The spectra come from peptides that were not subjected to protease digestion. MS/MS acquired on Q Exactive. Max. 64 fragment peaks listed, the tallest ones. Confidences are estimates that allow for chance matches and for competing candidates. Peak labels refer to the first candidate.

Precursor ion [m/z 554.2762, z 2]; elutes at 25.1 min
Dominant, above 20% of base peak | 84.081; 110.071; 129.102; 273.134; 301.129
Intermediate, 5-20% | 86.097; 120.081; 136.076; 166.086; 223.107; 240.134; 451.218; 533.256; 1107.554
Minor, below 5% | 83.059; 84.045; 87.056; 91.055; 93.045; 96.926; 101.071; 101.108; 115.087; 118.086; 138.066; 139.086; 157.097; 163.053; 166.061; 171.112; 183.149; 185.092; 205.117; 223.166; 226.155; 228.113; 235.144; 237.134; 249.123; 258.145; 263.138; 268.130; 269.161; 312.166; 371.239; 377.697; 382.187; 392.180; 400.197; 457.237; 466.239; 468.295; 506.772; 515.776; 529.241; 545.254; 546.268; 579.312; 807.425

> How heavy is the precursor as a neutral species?
1106.538 Da, obtained as 2 × (m/z − 1.00728).

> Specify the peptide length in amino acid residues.
9 residues.

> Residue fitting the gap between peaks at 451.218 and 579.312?
Taking the difference yields 128.094, in agreement with lysine (K), residue mass 128.095.

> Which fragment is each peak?
166.086,y_1 +F
451.218,y_4 +PST
579.312,y_5 +K
807.425,y_7 +VE
301.129,b_2 +HY
400.197,b_3 +V
529.241,b_4 +E
377.697,b_6++ +KP
249.123,y_2-H2O
382.187,b_3-H2O
273.134,a_2
157.097,int. PS-CO
185.092,int. PS
226.155,int. KP
235.144,int. YV-CO
240.134,int. EK-H2O
258.145,int. EK
263.138,int. YV
392.180,int. YVE
84.045,immonium E-H2O
84.081,immonium K-NH3
101.108,immonium K
110.071,immonium H
120.081,immonium F
136.076,immonium Y

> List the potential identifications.
HYVEKPSTF
Conf.: confident

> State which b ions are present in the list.
b2, b3, b4 and b6.